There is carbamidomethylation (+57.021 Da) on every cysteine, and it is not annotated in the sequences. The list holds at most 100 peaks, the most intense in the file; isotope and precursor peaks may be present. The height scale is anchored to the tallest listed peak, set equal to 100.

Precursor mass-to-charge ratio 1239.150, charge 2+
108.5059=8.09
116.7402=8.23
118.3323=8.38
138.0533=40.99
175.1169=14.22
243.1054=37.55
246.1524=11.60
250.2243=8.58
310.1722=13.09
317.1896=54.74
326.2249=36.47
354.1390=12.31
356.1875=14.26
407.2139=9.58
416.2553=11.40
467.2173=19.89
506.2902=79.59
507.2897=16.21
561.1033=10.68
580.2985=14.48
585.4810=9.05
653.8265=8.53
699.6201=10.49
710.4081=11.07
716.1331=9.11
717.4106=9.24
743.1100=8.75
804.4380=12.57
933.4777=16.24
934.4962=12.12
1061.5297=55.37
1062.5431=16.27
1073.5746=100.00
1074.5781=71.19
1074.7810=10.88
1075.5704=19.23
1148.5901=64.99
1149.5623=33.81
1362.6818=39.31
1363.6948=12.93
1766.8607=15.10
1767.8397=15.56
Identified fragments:
- 1148.59: y12
- 1061.53: y21++
- 317.19: y3
- 243.11: int NGA
- 933.48: y9
- 1766.86: y17
- 580.30: b6-NH3
- 356.19: int IQN
- 175.12: y1
- 804.44: y8
- 246.15: y2
- 416.26: y4
- 710.41: b7
- 717.41: y7
Peptide matches:
  IIQNGAIFQETLSGAESTSLVAAR with an M+1 precursor, probable, 90%
Molecular formula: C107H178N30O37 | Intensity explained: 35% | Cleavages seen: 10 of 23 | Organism: Homo sapiens | Precursor neutral mass: 2476.285 Da (M+1 peak) | Residues the ladder does not order: I1-Q3, N4-I7, F8-L12, S13-A15, T18-L20

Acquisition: Organism of origin: Homo sapiens. Experimental condition: extract: multidrug inhibitor bead kinase enrichment; method: 2 m monolithic silica-C18 column, Q Exactive. Digestion enzyme: trypsin. Fragmentation: HCD.